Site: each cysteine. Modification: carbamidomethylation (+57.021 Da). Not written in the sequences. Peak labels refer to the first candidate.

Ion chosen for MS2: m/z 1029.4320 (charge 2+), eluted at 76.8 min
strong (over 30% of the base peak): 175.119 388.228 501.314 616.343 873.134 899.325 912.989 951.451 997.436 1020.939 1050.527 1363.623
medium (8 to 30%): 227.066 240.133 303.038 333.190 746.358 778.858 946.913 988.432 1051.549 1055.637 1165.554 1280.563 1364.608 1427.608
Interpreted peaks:
175.119: y1
388.228: y4
501.314: y5
616.343: y6
951.451: y9
1050.527: y10
1165.554: y11
1280.563: y12
1427.608: y13
227.066: b2-H2O
997.436: p-CH4SO 2+
1020.939: p-NH3 2+
Proposed sequence: EDEEKM[Oxidation]DDVGYDDIGGVR (0.99)
Molecular formula: C83H128N22O37S
Matched intensity: 59%
Bonds covered: 9 of 17
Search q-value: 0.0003
Observed mass: 2056.849 Da

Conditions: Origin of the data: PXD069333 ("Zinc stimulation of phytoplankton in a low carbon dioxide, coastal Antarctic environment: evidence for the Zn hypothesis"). Sample details: organism: marine phytoplankton community (marine metagenome); material: seawater particulate biomass on GFF filter; setting: coastal Antarctic surface ocean, shipboard incubation; treatment: unamended control. Cleaved with trypsin. Instrument = Orbitrap Fusion.